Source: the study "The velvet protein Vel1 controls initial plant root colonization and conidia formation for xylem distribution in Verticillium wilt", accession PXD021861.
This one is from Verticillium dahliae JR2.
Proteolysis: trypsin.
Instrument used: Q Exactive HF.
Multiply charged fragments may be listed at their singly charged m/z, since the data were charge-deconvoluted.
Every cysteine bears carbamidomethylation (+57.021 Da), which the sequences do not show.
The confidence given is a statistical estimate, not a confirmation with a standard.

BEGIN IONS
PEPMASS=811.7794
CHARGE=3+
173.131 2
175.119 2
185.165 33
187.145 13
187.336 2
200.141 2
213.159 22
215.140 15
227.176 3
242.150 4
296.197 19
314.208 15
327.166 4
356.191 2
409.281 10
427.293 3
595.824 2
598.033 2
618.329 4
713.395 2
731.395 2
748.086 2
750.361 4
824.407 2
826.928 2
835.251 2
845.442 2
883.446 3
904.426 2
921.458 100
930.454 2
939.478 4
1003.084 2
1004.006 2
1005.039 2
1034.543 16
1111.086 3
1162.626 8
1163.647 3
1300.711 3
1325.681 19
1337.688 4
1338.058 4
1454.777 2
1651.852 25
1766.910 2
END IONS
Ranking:
1) IVTIIQNPTQYKIPGW[+31.9898]FLNR [0.85]
Calculated mass: 2432.3216 Da | Mass error: -2.2 ppm | Source protein: 40S ribosomal protein S18 (BJF96_g1810, A0A2J8EQ20) | Organism: Verticillium dahliae | Neutral mass: 2432.316 Da
Interpreted peaks: 175.119 = y1 +R | 824.407 = y6 | 921.458 = y7 +P | 1034.543 = y8 +I | 1162.626 = y9 +K | 1325.681 = y10 +Y | 1651.852 = y13 +PTQ | 883.446 = y14^2+ +N | 1004.006 = y16^2+ +IQ | 1111.086 = y18^2+ +TI | 213.159 = b2 +IV | 314.208 = b3 +T | 427.293 = b4 +I | 750.361 = y5-NH3 | 904.426 = y7-NH3 | 296.197 = b3-H2O | 409.281 = b4-H2O | 185.165 = a2 | 187.145 = TI-CO internal | 215.140 = TI internal | 227.176 = II internal | 242.150 = IQ internal | 327.166 = PTQ internal | 356.191 = IQN internal